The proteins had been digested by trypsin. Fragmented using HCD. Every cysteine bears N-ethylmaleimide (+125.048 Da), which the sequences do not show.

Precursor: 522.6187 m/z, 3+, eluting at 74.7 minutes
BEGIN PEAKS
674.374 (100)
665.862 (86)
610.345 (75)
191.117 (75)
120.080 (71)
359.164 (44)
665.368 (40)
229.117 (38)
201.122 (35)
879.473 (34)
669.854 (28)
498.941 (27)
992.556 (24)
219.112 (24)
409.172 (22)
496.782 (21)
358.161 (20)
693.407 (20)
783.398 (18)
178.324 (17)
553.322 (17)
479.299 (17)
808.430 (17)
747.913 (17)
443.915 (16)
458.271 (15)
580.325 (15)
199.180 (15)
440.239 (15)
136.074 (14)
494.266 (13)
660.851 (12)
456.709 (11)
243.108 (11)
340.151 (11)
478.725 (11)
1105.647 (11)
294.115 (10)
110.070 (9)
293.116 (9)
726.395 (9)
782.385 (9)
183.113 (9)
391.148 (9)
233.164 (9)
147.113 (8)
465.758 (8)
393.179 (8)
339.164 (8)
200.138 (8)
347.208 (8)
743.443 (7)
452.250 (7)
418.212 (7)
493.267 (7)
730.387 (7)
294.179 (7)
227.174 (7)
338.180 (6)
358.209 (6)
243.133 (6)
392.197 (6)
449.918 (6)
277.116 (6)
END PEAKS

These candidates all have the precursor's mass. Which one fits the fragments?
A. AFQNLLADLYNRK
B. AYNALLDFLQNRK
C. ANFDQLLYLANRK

AFQNLLADLYNRK, listed as A. b and y ions that find a matching peak: 15 for A, 2 for B and 2 for C.

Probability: 0.99
Assigned peaks: immonium F (120.080), immonium Y (136.074), y1 (147.113), a2 (191.117), internal-LL-CO (199.180), internal-DL-CO (201.122), b2 (219.112), internal-LL (227.174), internal-DL (229.117), internal-QN (243.108), y5++ (347.208), y7++ (440.239), y11+++ (449.918), y8++ (496.782), y12+++ (498.941), y9++ (553.322), y4 (580.325), y10++ (610.345), y11-H2O++ (665.368), y11-NH3++ (665.862), y11++ (674.374), y5 (693.407), y12++ (747.913), y6 (808.430), y7 (879.473), y8 (992.556), y9 (1105.647)